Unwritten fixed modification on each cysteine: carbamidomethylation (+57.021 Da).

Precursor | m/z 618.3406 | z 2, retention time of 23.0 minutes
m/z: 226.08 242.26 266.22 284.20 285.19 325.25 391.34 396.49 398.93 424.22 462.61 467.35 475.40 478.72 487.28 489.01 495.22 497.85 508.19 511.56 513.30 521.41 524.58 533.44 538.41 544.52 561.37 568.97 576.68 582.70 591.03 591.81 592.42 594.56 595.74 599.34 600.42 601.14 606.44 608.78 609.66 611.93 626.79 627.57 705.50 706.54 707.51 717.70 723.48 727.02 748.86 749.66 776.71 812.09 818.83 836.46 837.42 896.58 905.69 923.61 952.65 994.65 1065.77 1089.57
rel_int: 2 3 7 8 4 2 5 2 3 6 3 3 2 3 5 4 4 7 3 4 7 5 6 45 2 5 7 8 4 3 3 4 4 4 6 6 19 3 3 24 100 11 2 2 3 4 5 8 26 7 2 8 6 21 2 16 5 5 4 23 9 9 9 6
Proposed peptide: VAAASLNPIDHK - secure, 99%
Calculated monoisotopic mass: 1234.6670 Da; Precursor error: -0.3 ppm
Matched peaks:
m/z 242.26: b3
m/z 266.22: y2-18
m/z 284.20: y2
m/z 513.30: b6
m/z 533.44: y10^2+
m/z 568.97: y11^2+
m/z 592.42: y5-17
m/z 609.66: parent-18^2+
m/z 627.57: b7
m/z 705.50: y6-18
m/z 707.51: b8-17
m/z 723.48: y6
m/z 836.46: y7
m/z 905.69: y8-18
m/z 923.61: y8
m/z 952.65: b10
m/z 994.65: y9
m/z 1065.77: y10
m/z 1089.57: b11

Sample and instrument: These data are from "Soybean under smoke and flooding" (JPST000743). Peptides were generated by digestion with trypsin. What were the spectra measured on? LTQ Orbitrap. Low-resolution MS/MS; allow 0.5 m/z on fragment masses.